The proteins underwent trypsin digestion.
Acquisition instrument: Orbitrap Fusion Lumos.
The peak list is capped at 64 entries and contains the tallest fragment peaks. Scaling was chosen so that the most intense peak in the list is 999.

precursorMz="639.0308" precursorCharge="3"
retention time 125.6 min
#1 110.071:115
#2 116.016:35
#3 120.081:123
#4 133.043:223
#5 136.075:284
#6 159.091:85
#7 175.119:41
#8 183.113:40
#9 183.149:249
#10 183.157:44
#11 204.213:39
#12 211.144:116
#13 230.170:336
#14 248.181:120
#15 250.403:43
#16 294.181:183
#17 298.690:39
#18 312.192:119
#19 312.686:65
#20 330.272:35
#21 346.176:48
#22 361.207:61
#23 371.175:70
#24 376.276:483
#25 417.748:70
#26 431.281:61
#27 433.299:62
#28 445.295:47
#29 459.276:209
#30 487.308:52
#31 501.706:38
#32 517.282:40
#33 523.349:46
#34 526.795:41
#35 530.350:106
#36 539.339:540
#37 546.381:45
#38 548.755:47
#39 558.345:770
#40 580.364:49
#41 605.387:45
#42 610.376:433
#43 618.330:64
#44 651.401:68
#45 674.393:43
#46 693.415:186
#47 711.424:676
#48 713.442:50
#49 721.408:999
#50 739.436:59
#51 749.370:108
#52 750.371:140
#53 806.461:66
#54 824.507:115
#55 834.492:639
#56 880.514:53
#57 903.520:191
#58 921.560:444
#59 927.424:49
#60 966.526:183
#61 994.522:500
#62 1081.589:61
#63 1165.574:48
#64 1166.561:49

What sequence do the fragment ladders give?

The precursor at m/z 639.0308 with charge 3+ has a neutral mass of 1914.071 Da.

Starting from water plus a proton (19.018), the y series reads from the C-terminus:
y1 376.276: +357.258 = K(+229.16)
y2 539.339: +163.063 = Y
y3 610.376: +71.037 = A
y4 711.424: +101.048 = T
y5 824.507: +113.083 = L/I
y6 921.560: +97.053 = P
y7 1081.589: +160.029 = C(+57.02)
Interval from the last y ion to the full peptide (MH+): 833.49 = residues left unassigned

Start at 1.007 (a proton) and follow the b series from the N-terminus:
b? 459.276: +458.269 = possibly Q + T, after taking off the terminal +229.16 (order not shown)
b? 558.345: +99.069 = V
b? 721.408: +163.063 = Y
b? 834.492: +113.084 = L/I
b? 994.522: +160.030 = C(+57.02)

These singly charged ions give only part of the sequence: [gap 458.269]VYLC[Carbamidomethyl]PLTAYK[TMT6plex]. Any L could be I.

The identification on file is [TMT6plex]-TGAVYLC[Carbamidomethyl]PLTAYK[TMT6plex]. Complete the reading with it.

458.269: [TMT6plex]-TGA, 458.269 by calculation
The whole peptide comes to 1914.069 Da, against 1914.071 measured.

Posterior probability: 99%
Peak assignments:
376.276  y1
539.339  y2
610.376  y3
711.424  y4
824.507  y5
921.560  y6
1081.589  y7
459.276  b3
558.345  b4
721.408  b5
834.492  b6
994.522  b7
693.415  y4-H2O
431.281  a3
530.350  a4
966.526  a7
183.149  int PL-CO
211.144  int PL
294.181  int PLT-H2O
312.192  int PLT
371.175  int LC[Carbamidomethyl]P
133.043  C(cam) immonium
136.075  Y immonium
230.170  intact tag